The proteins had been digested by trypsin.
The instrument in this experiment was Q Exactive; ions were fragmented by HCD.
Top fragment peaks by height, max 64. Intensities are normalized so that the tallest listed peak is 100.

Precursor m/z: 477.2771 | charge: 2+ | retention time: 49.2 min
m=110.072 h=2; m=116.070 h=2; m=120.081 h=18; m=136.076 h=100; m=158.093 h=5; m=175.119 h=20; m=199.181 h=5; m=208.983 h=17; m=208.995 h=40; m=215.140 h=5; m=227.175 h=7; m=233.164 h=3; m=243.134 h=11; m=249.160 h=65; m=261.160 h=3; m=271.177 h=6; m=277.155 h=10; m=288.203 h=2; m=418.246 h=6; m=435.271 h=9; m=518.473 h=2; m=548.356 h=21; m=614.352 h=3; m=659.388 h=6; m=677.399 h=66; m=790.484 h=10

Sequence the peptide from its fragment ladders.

The 2+ precursor ion, m/z 477.2771, has neutral mass 952.540 Da.

Reading from the C-terminal end, the y series starts at water plus a proton (19.018):
y1 175.119: +156.101 = R
y2 288.203: +113.084 = L/I
y3 435.271: +147.068 = F
y4 548.356: +113.085 = L/I
y5 677.399: +129.043 = E
y6 790.484: +113.085 = L/I
Subtracting the last y ion from MH+: 163.06 = Y

YIEIFLR is the matched peptide, and its calculated mass is 952.538 Da. Caveat: nothing in these steps tells L from I.

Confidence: 0.98
Marked peaks:
120.08	imm(F)
136.08	imm(Y)
158.09	y1-NH3
175.12	y1
215.14	internal-IE-CO
233.16	internal-IF-CO
243.13	internal-IE
249.16	a2
261.16	internal-IF
271.18	y2-NH3
277.16	b2
288.20	y2
418.25	y3-NH3
435.27	y3
548.36	y4
659.39	y5-H2O
677.40	y5
790.48	y6